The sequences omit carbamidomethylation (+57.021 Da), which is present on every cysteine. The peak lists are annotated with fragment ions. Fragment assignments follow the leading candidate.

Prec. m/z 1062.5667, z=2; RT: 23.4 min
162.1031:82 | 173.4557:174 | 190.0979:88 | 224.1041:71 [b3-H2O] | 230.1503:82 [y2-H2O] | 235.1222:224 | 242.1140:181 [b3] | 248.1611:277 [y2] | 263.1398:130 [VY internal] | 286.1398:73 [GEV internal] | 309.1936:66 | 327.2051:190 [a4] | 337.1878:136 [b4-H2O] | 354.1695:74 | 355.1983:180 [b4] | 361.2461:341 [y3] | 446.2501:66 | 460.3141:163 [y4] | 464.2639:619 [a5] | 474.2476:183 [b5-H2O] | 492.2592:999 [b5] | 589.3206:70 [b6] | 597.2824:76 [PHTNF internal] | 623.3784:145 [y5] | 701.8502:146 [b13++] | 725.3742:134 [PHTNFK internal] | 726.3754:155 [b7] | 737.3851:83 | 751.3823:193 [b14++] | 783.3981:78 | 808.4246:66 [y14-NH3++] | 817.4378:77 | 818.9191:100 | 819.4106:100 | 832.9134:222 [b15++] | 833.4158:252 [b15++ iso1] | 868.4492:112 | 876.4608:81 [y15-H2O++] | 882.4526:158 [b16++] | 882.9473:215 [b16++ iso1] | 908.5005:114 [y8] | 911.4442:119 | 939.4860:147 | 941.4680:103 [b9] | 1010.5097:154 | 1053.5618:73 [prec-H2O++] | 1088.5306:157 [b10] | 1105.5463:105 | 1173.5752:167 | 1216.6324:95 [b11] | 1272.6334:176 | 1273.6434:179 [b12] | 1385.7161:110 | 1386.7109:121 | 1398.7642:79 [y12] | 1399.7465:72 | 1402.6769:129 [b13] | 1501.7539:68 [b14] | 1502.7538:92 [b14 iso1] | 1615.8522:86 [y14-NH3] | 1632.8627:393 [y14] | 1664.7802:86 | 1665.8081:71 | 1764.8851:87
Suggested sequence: PGSIHPHTNFKGEVYVLTK (confident)
PTMs: none | Monoisotopic mass: 2123.1164 Da | Error: +1.2 ppm | Backbone bonds with an ion: 14 of 18 | From protein: Elongation factor Tu (tuf, Q8R603) | Organism: Fusobacterium nucleatum | Observed mass: 2123.119 Da

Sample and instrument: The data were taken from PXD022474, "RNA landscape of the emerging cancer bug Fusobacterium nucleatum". The origin of the sample is Fusobacterium nucleatum subsp. nucleatum ATCC 23726. The study maps the RNA landscape of Fusobacterium nucleatum and tests the regulatory sRNA FoxI by proteomics. Total protein or outer membrane fractions were analysed from bacteria carrying an empty vector, a FoxI overexpression plasmid, or a plasmid expressing the mutant FoxI-3C, with a gel region of interest analysed. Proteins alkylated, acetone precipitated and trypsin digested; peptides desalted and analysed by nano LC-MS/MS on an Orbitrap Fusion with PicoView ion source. The digestion used trypsin. Run on Orbitrap Fusion, fragmented with HCD.